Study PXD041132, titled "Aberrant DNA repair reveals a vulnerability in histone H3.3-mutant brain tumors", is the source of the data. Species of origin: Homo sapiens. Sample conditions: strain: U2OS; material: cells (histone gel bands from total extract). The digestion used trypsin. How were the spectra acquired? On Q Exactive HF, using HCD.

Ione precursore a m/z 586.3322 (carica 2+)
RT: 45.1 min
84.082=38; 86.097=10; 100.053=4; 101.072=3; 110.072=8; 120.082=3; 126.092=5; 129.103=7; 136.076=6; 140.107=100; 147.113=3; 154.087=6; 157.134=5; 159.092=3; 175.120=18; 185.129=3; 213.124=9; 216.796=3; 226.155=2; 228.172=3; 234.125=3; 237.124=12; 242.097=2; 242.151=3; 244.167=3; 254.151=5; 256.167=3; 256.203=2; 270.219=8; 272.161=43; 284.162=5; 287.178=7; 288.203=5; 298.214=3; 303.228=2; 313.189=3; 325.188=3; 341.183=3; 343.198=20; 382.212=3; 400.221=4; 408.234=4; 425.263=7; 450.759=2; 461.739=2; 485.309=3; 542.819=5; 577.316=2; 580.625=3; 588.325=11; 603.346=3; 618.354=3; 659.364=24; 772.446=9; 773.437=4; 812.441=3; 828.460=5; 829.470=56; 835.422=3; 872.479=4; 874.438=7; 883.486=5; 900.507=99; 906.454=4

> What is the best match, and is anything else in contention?
SK[Propionyl]AGLAYHLR 0.90

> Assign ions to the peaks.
[(175.12, "y1"), (288.20, "y2"), (425.26, "y3"), (588.33, "y4"), (659.36, "y5"), (772.45, "y6"), (829.47, "y7"), (900.51, "y8"), (450.76, "y8^2"), (542.82, "y9^2"), (272.16, "b2"), (343.20, "b3"), (400.22, "b4"), (408.23, "y3-NH3"), (812.44, "y7-NH3"), (883.49, "y8-NH3"), (254.15, "b2-H2O"), (325.19, "b3-H2O"), (382.21, "b4-H2O"), (284.16, "b6-NH3^2"), (244.17, "a2"), (157.13, "LA-CO internal"), (185.13, "LA internal"), (228.17, "K[Propionyl]A-CO internal"), (242.15, "AGL internal"), (256.17, "K[Propionyl]A internal"), (313.19, "K[Propionyl]AG internal"), (86.10, "imm(L/I)"), (110.07, "imm(H)"), (136.08, "imm(Y)")]